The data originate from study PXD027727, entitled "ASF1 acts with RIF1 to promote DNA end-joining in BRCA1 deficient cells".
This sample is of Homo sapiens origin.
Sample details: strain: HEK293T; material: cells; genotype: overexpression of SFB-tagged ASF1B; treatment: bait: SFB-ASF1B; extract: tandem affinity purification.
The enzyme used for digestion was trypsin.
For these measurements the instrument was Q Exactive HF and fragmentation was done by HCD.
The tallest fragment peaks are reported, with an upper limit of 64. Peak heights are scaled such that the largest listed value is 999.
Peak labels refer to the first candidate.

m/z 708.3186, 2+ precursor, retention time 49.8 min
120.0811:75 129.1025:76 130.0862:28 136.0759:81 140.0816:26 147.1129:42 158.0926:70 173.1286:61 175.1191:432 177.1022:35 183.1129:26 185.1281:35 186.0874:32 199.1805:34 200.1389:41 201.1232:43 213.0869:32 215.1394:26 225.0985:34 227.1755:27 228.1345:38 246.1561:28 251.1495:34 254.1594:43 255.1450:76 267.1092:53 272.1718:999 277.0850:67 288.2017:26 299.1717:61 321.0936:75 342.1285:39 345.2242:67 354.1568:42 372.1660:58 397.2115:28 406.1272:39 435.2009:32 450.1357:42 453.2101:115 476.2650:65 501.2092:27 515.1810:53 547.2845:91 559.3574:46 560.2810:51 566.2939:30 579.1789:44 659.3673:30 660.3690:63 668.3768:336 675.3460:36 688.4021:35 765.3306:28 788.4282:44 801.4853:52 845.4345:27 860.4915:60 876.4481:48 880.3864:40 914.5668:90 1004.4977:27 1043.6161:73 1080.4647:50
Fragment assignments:
- y1-NH3, 158.0926
- y1, 175.1191
- y2-H2O, 254.1594
- y2-NH3, 255.1450
- y2, 272.1718
- b2, 321.0936
- b3, 450.1357
- internal-HSLD, 453.2101
- b4-CH4SO, 515.1810
- b4, 579.1789
- b9-CH4SO, 1080.4647
Plausible peptides:
  (ac)-M(ox)MEELHSLDPR (weak)
  (ac)-MM(ox)EELHSLDPR (weak)
The fragments leave the site open.
Species: Homo sapiens; Precursor neutral mass: 1414.623 Da